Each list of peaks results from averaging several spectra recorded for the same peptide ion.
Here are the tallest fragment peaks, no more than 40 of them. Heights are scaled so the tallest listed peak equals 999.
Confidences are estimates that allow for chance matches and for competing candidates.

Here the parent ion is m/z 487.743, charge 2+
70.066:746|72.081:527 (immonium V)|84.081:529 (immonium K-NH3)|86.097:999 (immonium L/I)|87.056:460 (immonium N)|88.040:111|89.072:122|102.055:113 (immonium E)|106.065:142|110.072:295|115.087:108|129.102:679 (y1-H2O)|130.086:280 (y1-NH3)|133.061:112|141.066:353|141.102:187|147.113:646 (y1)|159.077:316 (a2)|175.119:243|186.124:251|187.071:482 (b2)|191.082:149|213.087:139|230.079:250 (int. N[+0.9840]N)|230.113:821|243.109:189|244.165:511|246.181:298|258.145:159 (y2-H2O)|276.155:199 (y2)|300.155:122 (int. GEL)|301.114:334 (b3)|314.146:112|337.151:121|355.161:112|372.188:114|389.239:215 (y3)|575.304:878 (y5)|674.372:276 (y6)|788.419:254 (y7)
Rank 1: AN[+0.9840]NVGELEK
Reliability: 0.99
Modified residues: deamidation on N2 | Formula: C40H67N11O17 | Monoisotopic mass: 973.4716 Da | From protein: Uncharacterized protein YibN (yibN, P0AG27) | Position in protein: 83-91

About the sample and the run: The specimen is from Escherichia coli. Fragmentation technique: HCD.